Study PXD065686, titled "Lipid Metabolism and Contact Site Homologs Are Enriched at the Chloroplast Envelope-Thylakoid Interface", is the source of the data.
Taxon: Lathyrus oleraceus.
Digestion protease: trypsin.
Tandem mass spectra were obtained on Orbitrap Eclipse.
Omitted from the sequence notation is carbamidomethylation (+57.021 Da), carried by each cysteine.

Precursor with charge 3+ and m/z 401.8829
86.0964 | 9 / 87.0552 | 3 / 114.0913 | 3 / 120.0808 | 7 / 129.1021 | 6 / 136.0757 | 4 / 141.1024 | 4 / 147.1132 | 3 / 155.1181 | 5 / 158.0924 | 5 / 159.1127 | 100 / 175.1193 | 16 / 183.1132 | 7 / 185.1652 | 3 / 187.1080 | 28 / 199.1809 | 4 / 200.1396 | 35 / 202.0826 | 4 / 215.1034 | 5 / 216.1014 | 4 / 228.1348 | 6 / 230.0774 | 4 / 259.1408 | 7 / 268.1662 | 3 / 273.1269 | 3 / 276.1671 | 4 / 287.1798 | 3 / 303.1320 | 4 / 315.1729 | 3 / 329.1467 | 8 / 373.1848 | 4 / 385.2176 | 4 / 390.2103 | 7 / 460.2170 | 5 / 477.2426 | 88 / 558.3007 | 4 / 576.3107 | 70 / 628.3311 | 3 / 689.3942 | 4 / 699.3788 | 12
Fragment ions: 86.0964 = L/I immonium | 87.0552 = N immonium | 158.0924 = y1-NH3 | 159.1127 = a2 | 175.1193 = y1 | 187.1080 = b2 | 200.1396 = internal NL-CO | 202.0826 = internal SN | 215.1034 = internal VD | 228.1348 = internal NL | 230.0774 = internal DN | 259.1408 = y2-NH3 | 268.1662 = b3-H2O | 276.1671 = y2 | 303.1320 = internal SNT | 329.1467 = internal VDN | 373.1848 = y3-NH3 | 390.2103 = y3 | 460.2170 = y4-NH3 | 477.2426 = y4 | 558.3007 = y5-H2O | 576.3107 = y5 | 628.3311 = b6 | 689.3942 = y6
Assignment: SVVDNLVSNTR 99%
Modified residues: none
Chemical formula: C49H86N16O19
Precursor error: +1.1 ppm
From protein: Membrane-associated protein VIPP1, chloroplastic (VIPP1, Q03943)
Taxon: Pisum sativum
Neutral mass: 1202.627 Da